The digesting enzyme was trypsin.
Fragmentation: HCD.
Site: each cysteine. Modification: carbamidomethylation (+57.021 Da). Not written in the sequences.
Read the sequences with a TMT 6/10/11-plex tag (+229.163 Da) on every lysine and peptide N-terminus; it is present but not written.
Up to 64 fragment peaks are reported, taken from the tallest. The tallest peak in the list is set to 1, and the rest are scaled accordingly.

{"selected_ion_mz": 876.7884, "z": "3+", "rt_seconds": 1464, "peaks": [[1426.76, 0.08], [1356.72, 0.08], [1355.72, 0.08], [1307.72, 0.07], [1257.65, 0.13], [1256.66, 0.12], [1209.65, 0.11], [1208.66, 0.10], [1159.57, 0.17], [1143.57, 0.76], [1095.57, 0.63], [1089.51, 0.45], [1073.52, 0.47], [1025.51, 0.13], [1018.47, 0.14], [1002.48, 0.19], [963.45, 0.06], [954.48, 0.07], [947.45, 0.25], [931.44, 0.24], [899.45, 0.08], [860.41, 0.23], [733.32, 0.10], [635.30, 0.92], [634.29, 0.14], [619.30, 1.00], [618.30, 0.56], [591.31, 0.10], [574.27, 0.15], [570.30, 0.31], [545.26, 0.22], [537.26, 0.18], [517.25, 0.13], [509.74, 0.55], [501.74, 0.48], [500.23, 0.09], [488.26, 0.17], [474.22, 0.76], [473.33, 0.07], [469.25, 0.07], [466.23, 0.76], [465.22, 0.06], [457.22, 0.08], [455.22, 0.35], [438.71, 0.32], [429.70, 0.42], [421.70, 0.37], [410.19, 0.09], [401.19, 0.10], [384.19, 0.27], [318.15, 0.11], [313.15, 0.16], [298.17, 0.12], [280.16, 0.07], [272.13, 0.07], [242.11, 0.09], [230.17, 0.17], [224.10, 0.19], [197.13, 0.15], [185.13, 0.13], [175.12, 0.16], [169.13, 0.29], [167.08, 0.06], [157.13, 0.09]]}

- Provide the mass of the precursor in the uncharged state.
  In daltons, 2627.343, from (m/z − 1.00728) × 3.

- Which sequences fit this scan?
  NSGM(+15.99)PSGAAAIAVLPVTLDTPMNR (prob. 0.99)

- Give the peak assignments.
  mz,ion
175.12,y1
224.10,internal PSG-H2O
230.17,whole tag
242.11,internal PSG
272.13,y2-NH3
280.16,internal PVT-H2O
298.17,internal PVT
313.15,internal PSGA
384.19,internal PSGAA
455.22,internal PSGAAA
488.26,b3
500.23,y4-NH3
517.25,y4
618.30,y5
635.30,b4
733.32,y6
947.45,b8
954.48,b9-CH4SO
1018.47,b9
1025.51,b10-CH4SO
1089.51,b10
1143.57,y10
1256.66,y11
1355.72,y12
1356.72,y12 iso1
1426.76,y13

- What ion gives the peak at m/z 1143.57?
  The peak at m/z 1143.57 is y10: the last 10 residues (PVTLDTPMNR), charge 1+.

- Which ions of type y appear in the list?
  y1, y4, y5, y6, y10, y11, y12 and y13.

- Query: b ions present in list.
  b3, b4, b8, b9 and b10.